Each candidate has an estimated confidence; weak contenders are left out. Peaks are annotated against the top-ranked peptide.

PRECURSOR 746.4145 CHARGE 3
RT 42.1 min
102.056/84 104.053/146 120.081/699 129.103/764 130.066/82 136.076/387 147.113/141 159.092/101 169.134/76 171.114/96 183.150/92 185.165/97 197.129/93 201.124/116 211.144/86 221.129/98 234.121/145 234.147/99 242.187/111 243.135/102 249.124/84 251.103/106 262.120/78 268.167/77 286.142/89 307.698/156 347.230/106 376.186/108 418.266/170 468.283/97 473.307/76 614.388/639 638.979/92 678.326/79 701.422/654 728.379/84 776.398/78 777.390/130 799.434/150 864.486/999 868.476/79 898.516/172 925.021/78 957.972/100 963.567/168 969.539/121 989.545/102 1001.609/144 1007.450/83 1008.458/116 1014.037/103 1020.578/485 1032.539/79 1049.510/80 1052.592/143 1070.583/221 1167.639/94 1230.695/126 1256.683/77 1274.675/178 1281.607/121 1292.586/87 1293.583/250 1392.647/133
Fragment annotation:
- y8, 864.486
- y1-H2O, 129.103
- immonium F, 120.081
- y7, 701.422
- y6, 614.388
- y10, 1020.578
- immonium Y, 136.076
- b9, 1070.583
- b11, 1274.675
- b7, 898.516
- y4, 418.266
- y9, 963.567
- y6²⁺, 307.698
- b6, 799.434
- b9-H2O, 1052.592
- y1, 147.113
- b8, 969.539
- y4-NH3²⁺, 201.124
- b2, 242.187
- YS internal, 251.103
- y3, 347.230
- LE internal, 243.135
- immonium W, 159.092
- y2, 234.147
- TF-CO internal, 221.129
- PVALS internal, 468.283
- VA internal, 171.114
- y11, 1167.639
- PV internal, 197.129
- TF internal, 249.124
- immonium E, 102.056
- b11-H2O, 1256.683
- PVA internal, 268.167
- PV-CO internal, 169.134
Putative peptide: LKEWLEVATFGVYSPVALSK
Confidence: 0.99
Formula: C107H165N23O29
Calculated monoisotopic mass: 2236.2144 Da
Cleavages seen: 14 of 19
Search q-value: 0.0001
Protein match: O-phosphoserine--tRNA(Cys) ligase (sepS, Q6LZE1)
Residues: 289-308
Taxon: Methanococcus maripaludis
Observed mass: 2236.222 Da
Order taken from the database: L1-K2, E3-E6, P15-V16

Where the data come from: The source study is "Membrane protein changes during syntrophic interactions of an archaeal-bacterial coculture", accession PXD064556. Organisms in this study: Nitratidesulfovibrio vulgaris str. Hildenborough and Methanococcus maripaludis S2. Sample details: treatment: monoculture; material: whole cells; medium: CCMA medium, anaerobic, 37 °C; time: stationary phase. enzyme=trypsin. MS/MS on Orbitrap Exploris 480, fragmentation by HCD.